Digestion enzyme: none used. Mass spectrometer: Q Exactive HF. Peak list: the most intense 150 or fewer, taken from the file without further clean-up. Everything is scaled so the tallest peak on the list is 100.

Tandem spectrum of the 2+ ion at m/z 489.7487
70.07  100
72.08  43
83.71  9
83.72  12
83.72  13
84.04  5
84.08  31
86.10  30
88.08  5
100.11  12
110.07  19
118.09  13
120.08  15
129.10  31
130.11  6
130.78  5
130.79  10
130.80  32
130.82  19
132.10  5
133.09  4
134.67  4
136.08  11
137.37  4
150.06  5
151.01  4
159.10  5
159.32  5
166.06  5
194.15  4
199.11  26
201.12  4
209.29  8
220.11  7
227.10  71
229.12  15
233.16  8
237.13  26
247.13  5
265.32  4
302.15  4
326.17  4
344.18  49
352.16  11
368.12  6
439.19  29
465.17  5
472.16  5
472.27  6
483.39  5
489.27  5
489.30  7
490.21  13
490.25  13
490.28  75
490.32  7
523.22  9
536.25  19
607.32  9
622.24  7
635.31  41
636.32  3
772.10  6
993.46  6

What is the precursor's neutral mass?
Neutral mass: 977.483 Da; formula: (m/z − 1.00728) × 2.

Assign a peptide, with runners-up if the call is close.
VHDSPVPEV
Assignment confidence: almost certain
Also possible: none found

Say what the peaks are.
m/z 70.07: P immonium
m/z 72.08: V immonium
m/z 84.04: E-H2O immonium
m/z 110.07: H immonium
m/z 118.09: y1
m/z 199.11: internal PE-CO
m/z 227.10: internal PE
m/z 229.12: y2-H2O
m/z 237.13: b2
m/z 247.13: y2
m/z 326.17: y3-H2O
m/z 344.18: y3
m/z 352.16: b3
m/z 439.19: b4
m/z 536.25: b5
m/z 607.32: a6
m/z 635.31: b6
m/z 636.32: b6 isotope

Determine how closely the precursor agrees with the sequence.
The m/z calculates to 489.7482, so the error is +1.1 ppm.

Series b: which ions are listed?
b2, b3, b4, b5 and b6.